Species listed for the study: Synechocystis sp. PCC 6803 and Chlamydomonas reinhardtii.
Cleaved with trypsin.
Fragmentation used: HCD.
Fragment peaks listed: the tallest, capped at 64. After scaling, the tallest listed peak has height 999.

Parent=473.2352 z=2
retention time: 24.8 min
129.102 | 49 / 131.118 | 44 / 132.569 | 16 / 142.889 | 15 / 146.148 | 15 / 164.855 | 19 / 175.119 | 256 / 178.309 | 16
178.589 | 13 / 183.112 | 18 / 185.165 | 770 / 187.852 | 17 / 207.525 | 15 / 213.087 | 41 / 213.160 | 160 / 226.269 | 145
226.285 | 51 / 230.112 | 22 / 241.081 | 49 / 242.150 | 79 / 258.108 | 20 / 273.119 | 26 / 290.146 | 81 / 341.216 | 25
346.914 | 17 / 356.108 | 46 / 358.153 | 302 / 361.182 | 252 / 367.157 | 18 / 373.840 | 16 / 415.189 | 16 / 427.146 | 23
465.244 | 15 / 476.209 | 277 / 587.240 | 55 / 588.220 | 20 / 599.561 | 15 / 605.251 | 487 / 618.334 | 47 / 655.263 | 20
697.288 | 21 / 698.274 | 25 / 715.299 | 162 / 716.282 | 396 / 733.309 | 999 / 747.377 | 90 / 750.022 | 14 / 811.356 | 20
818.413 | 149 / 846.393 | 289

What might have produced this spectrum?
VLQEDADR
Confidence in the match: 99%

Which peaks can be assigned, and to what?
175.119 = y(1), 290.146 = y(2), 361.182 = y(3), 476.209 = y(4), 605.251 = y(5), 733.309 = y(6), 367.157 = y(6)++, 846.393 = y(7), 213.160 = b(2), 341.216 = b(3), 273.119 = y(2)-NH3, 587.240 = y(5)-H2O, 588.220 = y(5)-NH3, 715.299 = y(6)-H2O, 716.282 = y(6)-NH3, 358.153 = y(6)-H2O++, 415.189 = y(7)-NH3++, 185.165 = a(2), 230.112 = internal-QE-CO, 242.150 = internal-LQ, 258.108 = internal-QE

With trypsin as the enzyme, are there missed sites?
Missed sites: 0.